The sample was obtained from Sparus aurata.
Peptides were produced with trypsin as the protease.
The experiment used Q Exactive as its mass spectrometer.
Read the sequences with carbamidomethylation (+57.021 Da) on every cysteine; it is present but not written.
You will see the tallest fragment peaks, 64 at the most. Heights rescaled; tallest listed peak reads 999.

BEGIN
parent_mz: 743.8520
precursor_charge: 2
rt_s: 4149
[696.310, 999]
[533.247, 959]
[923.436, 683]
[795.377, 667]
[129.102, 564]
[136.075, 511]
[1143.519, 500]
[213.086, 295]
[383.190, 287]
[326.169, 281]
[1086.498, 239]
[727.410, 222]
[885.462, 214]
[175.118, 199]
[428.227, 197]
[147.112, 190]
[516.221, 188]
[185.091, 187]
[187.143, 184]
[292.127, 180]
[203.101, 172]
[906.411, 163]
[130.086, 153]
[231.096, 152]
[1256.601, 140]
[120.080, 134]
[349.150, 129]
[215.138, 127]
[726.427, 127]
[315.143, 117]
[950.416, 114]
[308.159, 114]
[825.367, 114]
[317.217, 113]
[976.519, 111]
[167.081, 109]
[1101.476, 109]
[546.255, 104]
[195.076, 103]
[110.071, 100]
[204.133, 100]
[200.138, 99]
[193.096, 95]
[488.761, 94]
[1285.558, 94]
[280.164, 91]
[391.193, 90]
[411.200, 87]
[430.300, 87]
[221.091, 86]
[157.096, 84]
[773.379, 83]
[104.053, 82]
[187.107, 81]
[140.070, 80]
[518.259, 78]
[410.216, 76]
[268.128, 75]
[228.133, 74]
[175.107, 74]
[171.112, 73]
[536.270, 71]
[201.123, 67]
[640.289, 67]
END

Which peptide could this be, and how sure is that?
ETLGYQVYPTCR, firm

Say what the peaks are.
| m/z | ion |
|---|---|
| 175.118 | y1+ |
| 533.247 | y4+ |
| 696.310 | y5+ |
| 795.377 | y6+ |
| 923.436 | y7+ |
| 1086.498 | y8+ |
| 1143.519 | y9+ |
| 1256.601 | y10+ |
| 231.096 | b2+ |
| 516.221 | y4-NH3+ |
| 906.411 | y7-NH3+ |
| 213.086 | b2-H2O+ |
| 326.169 | b3-H2O+ |
| 383.190 | b4-H2O+ |
| 546.255 | b5-H2O+ |
| 773.379 | b7-H2O+ |
| 203.101 | a2+ |
| 171.112 | int LG |
| 187.143 | int TL-CO |
| 193.096 | int GY-CO |
| 200.138 | int QV-CO |
| 215.138 | int TL |
| 221.091 | int GY |
| 228.133 | int QV |
| 292.127 | int YQ |
| 349.150 | int GYQ |
| 391.193 | int YQV |
| 136.075 | immonium Y |

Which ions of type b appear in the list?
b2.

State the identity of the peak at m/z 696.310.
m/z 696.310 is identified as y5+, representing the last 5 residues (YPTCR), charge 1+.

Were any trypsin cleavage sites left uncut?
It has none.